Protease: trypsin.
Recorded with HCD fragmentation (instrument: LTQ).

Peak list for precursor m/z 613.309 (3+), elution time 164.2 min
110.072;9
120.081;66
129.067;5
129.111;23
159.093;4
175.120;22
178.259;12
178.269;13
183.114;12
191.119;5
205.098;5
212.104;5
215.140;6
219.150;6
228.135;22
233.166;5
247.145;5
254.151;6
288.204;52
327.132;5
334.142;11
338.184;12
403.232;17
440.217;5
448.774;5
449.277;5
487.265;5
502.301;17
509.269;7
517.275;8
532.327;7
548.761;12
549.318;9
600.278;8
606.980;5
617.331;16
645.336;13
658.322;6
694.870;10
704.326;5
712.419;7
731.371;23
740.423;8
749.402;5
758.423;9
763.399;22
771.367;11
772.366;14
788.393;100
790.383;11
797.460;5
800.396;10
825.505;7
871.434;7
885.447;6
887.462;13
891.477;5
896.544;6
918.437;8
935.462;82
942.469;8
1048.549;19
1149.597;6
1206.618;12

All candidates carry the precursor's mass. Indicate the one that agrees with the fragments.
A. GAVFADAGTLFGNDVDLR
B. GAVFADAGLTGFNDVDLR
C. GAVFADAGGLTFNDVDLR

A (GAVFADAGTLFGNDVDLR).

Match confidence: very high
Fragment assignments: 788.393 y7 | 935.462 y8 | 120.081 imm(F) | 288.204 y2 | 731.371 y6 | 228.135 b3 | 175.120 y1 | 1048.549 y9 | 502.301 y4 | 403.232 y3 | 617.331 y5 | 772.366 b9-H2O | 1206.618 y11 | 334.142 internal-FAD | 771.367 y7-NH3 | 790.383 b9 | 918.437 y8-NH3 | 885.447 b10-H2O | 215.140 internal-TL | 219.150 internal-VF-CO | 1149.597 y10 | 129.067 b2 | 247.145 internal-VF | 205.098 internal-FG
Likely interfering peptide: LRPMLTLAAASLFDYR/3 at m/z 613.34, with 338.184 y2 | 600.278 y4 | 712.419 b6 | 800.396 y6 | 825.505 b7 | 871.434 y7 | 896.544 b8 | 942.469 y8